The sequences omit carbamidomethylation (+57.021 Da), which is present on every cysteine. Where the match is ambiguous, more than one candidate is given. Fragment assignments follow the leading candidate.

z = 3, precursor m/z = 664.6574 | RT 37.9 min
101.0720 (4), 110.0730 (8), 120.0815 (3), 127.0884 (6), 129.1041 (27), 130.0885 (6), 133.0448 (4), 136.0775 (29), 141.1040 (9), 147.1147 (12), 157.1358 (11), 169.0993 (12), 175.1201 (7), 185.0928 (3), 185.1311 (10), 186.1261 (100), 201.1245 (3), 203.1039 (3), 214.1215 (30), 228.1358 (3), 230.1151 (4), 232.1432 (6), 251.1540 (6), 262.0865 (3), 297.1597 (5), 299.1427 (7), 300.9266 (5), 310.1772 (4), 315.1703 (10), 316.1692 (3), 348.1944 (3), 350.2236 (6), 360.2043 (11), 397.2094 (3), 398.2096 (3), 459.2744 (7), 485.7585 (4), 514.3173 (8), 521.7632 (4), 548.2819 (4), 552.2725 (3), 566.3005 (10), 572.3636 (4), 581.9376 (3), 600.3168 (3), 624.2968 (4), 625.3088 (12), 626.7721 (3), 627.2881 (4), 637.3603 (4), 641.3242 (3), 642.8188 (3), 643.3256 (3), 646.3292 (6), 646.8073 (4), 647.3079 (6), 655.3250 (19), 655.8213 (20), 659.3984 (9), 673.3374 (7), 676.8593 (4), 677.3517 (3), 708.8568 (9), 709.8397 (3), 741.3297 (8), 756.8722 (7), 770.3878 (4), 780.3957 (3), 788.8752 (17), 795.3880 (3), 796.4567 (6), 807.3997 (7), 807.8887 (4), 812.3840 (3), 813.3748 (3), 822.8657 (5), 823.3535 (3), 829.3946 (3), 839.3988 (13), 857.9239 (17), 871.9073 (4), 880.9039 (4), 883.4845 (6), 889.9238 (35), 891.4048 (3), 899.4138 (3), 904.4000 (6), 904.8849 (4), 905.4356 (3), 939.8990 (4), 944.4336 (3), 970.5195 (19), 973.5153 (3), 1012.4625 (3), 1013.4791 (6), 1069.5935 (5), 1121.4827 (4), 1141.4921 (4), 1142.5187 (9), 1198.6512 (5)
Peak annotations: 175.1201: y1, 232.1432: y2, 360.2043: y3, 459.2744: y4, 572.3636: y5, 659.3984: y6, 796.4567: y7, 883.4845: y8, 970.5195: y9, 485.7585: y9^2, 1069.5935: y10, 673.3374: y12^2, 708.8568: y13^2, 788.8752: y14^2, 839.3988: y15^2, 889.9238: y16^2, 214.1215: b2, 315.1703: b3, 880.9039: b16^2, 676.8593: y13-64^2, 756.8722: y14-64^2, 807.3997: y15-64^2, 857.9239: y16-64^2, 297.1597: b3-18, 398.2096: b4-18, 871.9073: b16-18^2, 186.1261: a2, 643.3256: prec-64^3, 185.0928: int. TT-18, 201.1245: int. VT, 203.1039: int. TT, 228.1358: int. VQ, 101.0720: Q immonium, 110.0730: H immonium, 133.0448: C(cam) immonium
Possible peptides:
1) NVTTCAM[Oxidation]EVSSHSLVQGR 99%
Modified residues: oxidation on M7; Theoretical neutral mass: 1990.9201 Da; Residues whose order the peaks leave open: N1-V2, M7-E8

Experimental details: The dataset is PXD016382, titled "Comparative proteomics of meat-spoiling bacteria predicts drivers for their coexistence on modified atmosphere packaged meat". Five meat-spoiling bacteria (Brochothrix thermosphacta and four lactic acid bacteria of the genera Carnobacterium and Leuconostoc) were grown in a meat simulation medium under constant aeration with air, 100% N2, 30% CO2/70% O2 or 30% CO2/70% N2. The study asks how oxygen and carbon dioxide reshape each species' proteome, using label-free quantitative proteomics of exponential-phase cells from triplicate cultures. Sample conditions: material: bacterial cells; medium: meat simulation medium; time: exponential growth phase. Digestion of the proteins employed trypsin. Tandem mass spectra were obtained on Q Exactive HF-X by means of HCD fragmentation.